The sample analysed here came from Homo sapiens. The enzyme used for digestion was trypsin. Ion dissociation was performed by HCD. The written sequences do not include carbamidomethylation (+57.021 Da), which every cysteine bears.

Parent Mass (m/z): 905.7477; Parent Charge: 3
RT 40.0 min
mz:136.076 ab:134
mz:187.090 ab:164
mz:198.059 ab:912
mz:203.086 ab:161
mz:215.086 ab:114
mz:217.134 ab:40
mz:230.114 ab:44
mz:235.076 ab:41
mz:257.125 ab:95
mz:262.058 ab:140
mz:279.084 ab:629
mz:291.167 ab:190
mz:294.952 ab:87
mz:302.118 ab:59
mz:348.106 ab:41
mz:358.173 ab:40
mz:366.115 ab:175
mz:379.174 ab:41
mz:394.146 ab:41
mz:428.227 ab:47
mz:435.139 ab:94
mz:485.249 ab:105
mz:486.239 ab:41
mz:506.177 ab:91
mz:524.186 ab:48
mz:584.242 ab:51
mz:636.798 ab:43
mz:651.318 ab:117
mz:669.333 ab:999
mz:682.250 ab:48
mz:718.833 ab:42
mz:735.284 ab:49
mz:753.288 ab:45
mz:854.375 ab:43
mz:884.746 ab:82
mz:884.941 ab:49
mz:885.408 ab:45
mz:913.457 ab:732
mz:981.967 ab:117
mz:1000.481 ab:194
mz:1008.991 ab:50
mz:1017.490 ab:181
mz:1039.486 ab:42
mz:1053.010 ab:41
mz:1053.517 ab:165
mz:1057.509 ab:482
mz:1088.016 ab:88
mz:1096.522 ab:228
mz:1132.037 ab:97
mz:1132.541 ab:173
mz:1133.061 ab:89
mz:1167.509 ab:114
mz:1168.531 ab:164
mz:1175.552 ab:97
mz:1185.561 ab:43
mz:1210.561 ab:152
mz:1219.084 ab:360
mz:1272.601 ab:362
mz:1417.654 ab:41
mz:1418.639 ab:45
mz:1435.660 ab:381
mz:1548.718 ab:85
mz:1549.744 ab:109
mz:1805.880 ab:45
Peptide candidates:
#1 MM(+15.99)SSASAAGTQQIYSQGSPFPSGHSGK (fair)
#2 M(+15.99)MSSASAAGTQQIYSQGSPFPSGHSGK (speculative)
Positional isomers that this scan does not fully resolve.
Species: Homo sapiens
Measured neutral mass: 2714.221 Da
Ions assigned (first sequence): 669.333 -> y7, 913.457 -> y9, 279.084 -> b2, 1057.509 -> y11, 1435.660 -> y14, 1272.601 -> y13, 1219.084 -> y25++, 1096.522 -> y22++, 1000.481 -> y10, 291.167 -> y3, 1017.490 -> y20++, 366.115 -> b3, 1132.541 -> y23++ isotope, 1168.531 -> y12-NH3, 1210.561 -> y25-NH3++, 136.076 -> imm. Y, 651.318 -> y7-H2O, 981.967 -> y19++, 215.086 -> b2-CH4SO, 485.249 -> y5, 1132.037 -> y23++, 1175.552 -> y24++, 257.125 -> internal QQ, 435.139 -> b4-H2O, 506.177 -> b5-H2O, 1088.016 -> y22-NH3++, 1548.718 -> y15, 302.118 -> b3-CH4SO, 1008.991 -> y20-NH3++, 735.284 -> b8-H2O, 682.250 -> b7, 524.186 -> b5, 428.227 -> y4, 1418.639 -> y14-NH3, 753.288 -> b8, 230.114 -> internal TQ, 1185.561 -> y12, 636.798 -> y13++, 1039.486 -> y11-H2O, 1417.654 -> y14-H2O, 379.174 -> internal PSGH, 235.076 -> internal M(+15.99)S, 1053.010 -> y21++, 348.106 -> b3-H2O, 358.173 -> internal TQQ